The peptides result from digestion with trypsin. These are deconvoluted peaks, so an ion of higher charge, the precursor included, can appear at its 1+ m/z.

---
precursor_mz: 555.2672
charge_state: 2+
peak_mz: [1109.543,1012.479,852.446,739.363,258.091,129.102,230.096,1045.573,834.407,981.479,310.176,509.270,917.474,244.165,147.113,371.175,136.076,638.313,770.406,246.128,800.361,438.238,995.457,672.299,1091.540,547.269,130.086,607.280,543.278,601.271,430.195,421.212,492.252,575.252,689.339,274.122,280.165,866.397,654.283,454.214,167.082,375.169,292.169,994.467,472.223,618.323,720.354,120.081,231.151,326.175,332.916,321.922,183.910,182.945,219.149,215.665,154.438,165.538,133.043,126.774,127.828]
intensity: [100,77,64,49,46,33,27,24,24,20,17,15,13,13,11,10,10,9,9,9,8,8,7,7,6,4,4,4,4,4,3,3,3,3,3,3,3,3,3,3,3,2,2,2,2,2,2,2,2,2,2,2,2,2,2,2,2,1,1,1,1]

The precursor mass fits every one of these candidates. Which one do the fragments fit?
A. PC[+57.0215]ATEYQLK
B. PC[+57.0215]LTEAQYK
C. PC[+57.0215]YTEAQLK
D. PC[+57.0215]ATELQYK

Answer: B, PC[+57.0215]LTEAQYK. Matched b and y ion counts: 4 for A, 14 for B, 4 for C and 8 for D.

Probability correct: 0.99
Fragment matches:
ion	m/z
y1-H2O	129.102
y1-NH3	130.086
C(cam) immonium	133.043
Y immonium	136.076
y1	147.113
a2	230.096
C[+57.0215]L-CO internal	246.128
b2	258.091
C[+57.0215]L internal	274.122
y2	310.176
b3	371.175
C[+57.0215]LT internal	375.169
y3-NH3	421.212
TEAQ internal	430.195
y3	438.238
b4-H2O	454.214
b4	472.223
y4	509.270
b5	601.271
y5	638.313
b6	672.299
y6	739.363
b7	800.361
y7	852.446
y8-H2O	994.467
y8-NH3	995.457
y8	1012.479